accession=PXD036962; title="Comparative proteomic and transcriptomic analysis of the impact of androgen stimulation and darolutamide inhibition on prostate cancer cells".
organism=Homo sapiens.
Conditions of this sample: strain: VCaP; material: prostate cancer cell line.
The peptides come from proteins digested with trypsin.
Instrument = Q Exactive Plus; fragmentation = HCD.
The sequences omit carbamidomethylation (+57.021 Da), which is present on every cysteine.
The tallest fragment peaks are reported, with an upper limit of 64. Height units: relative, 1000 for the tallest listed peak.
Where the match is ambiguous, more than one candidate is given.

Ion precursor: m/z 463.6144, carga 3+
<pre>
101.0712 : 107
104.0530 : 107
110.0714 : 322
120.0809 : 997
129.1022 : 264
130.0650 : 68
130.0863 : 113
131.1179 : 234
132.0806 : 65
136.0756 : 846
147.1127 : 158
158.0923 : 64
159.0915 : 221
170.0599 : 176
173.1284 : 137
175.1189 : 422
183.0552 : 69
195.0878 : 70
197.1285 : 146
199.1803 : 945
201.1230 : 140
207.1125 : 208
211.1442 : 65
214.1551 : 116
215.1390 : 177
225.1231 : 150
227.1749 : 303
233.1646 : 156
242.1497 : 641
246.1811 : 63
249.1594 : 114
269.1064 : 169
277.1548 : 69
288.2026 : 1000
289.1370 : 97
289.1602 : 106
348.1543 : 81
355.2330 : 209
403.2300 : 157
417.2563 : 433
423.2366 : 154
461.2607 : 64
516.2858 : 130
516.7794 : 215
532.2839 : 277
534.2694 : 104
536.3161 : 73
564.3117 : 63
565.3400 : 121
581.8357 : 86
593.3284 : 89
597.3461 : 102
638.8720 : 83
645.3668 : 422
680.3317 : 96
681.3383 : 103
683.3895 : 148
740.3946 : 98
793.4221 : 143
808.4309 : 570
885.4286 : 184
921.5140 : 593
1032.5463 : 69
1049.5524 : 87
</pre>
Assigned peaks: y1 (147.1127) | y3 (417.2563) | y4 (532.2839) | y5 (645.3668) | y6 (808.4309) | y7 (921.5140) | y7++ (461.2607) | y9++ (581.8357) | b2 (227.1749) | y1-H2O (129.1022) | y1-NH3 (130.0863) | y8-NH3 (1032.5463) | y8-H2O++ (516.2858) | y8-NH3++ (516.7794) | a2 (199.1803) | internal LLQ (355.2330) | immonium Q (101.0712) | immonium Y (136.0756)
Candidates, best first:
#1 LLLQLYLDNRK, probability 99%
Theoretical neutral mass: 1387.8187 Da
Mass error: +1.9 ppm
Matched intensity: 41%
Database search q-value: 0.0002
Protein: COMM domain-containing protein 2 (COMMD2, Q86X83)
Location: 98-108
Taxon: Homo sapiens
Neutral mass: 1387.821 Da
Residues the ladder does not order: L3-Q4, N9-R10